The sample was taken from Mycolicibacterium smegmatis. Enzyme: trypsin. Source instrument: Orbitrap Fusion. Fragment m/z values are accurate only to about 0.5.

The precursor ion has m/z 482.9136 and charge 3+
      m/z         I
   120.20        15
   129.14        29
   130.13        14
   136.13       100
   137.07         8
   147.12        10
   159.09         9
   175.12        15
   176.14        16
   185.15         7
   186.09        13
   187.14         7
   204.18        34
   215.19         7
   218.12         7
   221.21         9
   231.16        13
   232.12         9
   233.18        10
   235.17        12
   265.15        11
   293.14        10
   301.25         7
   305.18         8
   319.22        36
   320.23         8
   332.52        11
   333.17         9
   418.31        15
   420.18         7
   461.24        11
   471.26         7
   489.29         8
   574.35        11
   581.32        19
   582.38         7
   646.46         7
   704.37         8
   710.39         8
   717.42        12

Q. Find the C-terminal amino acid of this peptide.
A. That is lysine (K).

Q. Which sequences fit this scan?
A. LKGAGFYEYVDGK (almost certain)

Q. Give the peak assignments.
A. 147.12 -> y1+, 204.18 -> y2+, 319.22 -> y3+, 418.31 -> y4+, 581.32 -> y5+, 710.39 -> y6+, 574.35 -> b6+, 129.14 -> y1-H2O+, 301.25 -> y3-H2O+, 186.09 -> y2-H2O+ or b4++, 120.20 -> imm. F, 136.13 -> imm. Y, 582.38 -> y5+ isotope

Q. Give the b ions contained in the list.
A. b6.

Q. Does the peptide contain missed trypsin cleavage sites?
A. 1 in total, after K2.

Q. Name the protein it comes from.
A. 3-hydroxyacyl-CoA dehydrogenase (MSMEG_5720, A0R465), residues 599 to 611.

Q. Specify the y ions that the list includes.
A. y1, y2, y3, y4, y5 and y6.